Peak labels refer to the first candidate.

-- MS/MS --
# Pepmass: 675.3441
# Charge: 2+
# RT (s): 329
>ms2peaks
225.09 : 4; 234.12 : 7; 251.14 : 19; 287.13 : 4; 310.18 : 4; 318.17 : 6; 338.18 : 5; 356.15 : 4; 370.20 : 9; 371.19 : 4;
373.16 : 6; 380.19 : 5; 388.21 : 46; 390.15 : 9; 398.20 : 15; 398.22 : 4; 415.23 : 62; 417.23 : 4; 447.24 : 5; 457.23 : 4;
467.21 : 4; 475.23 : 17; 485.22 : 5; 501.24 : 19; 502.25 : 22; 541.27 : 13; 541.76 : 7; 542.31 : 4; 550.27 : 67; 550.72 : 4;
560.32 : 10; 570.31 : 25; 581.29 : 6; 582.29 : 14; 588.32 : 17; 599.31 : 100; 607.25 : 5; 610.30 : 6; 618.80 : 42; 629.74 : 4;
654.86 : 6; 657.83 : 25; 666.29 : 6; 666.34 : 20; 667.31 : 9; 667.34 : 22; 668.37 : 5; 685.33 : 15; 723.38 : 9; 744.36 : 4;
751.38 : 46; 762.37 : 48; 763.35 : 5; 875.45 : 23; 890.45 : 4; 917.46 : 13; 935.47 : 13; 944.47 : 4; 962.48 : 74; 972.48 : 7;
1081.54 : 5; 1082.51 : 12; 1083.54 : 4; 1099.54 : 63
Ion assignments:
318.17	y_3 +GNK
415.23	y_4 +P
502.25	y_5 +S
599.31	y_6 +P
762.37	y_7 +Y
875.45	y_8 +I
962.48	y_9 +S
1099.54	y_10 +H
550.27	y_10^2
618.80	y_11^2 +H
251.14	b_2 +LH
388.21	b_3 +H
475.23	b_4 +S
588.32	b_5 +I
751.38	b_6 +Y
935.47	b_8 +PS
398.20	y_4-NH3
581.29	y_6-H2O
582.29	y_6-NH3
744.36	y_7-H2O
944.47	y_9-H2O
1081.54	y_10-H2O
1082.51	y_10-NH3
541.27	y_10-H2O^2
541.76	y_10-NH3^2
370.20	b_3-H2O
457.23	b_4-H2O
570.31	b_5-H2O
917.46	b_8-H2O
447.24	a_4
560.32	a_5
723.38	a_6
666.34	p-H2O^2
338.18	internal HSI
356.15	internal SPGN
501.24	internal HSIY
Top candidate: LHHSIYPSPGNK
Confidence: 0.99
PTMs: none; Molecular formula: C61H92N18O17; Share of listed intensity explained: 82%; Backbone bonds with an ion: 9 of 11; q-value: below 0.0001; Peptide ends: one end was not made by the enzyme; Order taken from the database: G10-K12

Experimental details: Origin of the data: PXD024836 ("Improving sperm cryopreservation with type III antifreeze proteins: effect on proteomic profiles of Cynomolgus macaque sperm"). The sample: organism: Macaca fascicularis; material: sperm. Proteins were digested with trypsin. Instrument of acquisition: timsTOF Pro.